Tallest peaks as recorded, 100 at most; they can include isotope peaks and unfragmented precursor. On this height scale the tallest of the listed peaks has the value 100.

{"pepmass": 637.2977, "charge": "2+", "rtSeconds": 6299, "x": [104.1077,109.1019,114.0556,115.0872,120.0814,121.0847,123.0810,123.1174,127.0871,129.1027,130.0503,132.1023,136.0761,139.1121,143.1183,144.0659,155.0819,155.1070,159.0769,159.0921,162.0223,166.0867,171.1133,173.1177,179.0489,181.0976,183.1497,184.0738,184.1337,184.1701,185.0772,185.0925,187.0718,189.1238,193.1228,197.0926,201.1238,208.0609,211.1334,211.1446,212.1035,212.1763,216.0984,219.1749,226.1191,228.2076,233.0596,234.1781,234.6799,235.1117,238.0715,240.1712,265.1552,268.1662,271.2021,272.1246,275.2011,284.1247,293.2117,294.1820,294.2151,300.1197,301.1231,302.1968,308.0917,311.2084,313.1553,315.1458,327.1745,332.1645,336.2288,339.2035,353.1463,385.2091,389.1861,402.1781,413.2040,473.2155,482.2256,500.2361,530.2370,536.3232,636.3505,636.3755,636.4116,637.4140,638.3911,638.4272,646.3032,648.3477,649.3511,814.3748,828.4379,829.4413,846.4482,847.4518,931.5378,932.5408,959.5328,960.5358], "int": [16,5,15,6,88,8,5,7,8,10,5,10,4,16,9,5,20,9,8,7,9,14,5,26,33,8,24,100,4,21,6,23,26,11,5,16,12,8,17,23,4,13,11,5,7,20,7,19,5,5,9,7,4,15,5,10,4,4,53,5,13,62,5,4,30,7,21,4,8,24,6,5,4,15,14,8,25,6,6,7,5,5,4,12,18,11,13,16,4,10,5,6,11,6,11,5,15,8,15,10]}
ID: (ac)-AADISQWAGPLC - very high, 99%
Modifications: acetylation on the N-terminus
Theoretical neutral mass: 1272.5809 Da
Mass error: -0.0 ppm
Matched intensity: 17%
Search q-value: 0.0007
Protein match: Phosphatidylethanolamine-binding protein 1 (Pebp1, P70296)
Species: Mus musculus
Observed mass: 1272.581 Da
Stretches of unproven order: L11-C12
Assigned peaks:
- 114.06: b1+
- 159.09: Imm-W
- 185.09: b2+
- 235.11: y2+
- 272.12: a3+
- 300.12: b3+
- 301.12: b3+ iso1
- 332.16: y3+
- 385.21: a4+
- 389.19: y4+
- 413.20: b4+
- 482.23: b5-H2O+
- 500.24: b5+
- 646.30: y6+
- 814.37: b7+

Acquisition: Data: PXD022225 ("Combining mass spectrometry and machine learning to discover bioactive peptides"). The sample was prepared from Mus musculus. Digestion protocol: none (no protease). MS2 fragmentation method: HCD.